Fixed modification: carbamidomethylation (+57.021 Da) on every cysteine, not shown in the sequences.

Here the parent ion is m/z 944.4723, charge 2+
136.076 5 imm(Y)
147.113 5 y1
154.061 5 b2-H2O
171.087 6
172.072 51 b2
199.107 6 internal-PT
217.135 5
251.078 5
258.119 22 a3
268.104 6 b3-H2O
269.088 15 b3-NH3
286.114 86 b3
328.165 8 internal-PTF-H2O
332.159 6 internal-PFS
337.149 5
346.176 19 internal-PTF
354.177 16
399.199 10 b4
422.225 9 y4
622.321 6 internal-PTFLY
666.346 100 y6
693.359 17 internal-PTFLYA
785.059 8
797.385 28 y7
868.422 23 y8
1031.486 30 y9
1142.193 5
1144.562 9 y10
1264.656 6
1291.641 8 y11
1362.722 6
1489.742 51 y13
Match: NGNIPTFLYAMPFSSTK
Estimated probability: 99%
Competing matches: none close
PTMs: none
Monoisotopic mass: 1886.9237 Da
Mass error: +3.4 ppm
Bond coverage: 11 of 16
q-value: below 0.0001
Protein match: lycopene beta-cyclase (KK1_032074, A0A151RUY9)
Location: 281-297
Organism: Cajanus cajan

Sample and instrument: The sample under study is from Cajanus cajan. Sample details: material: leaf. Digestion was done with trypsin. The mass spectrometer was Q Exactive HF.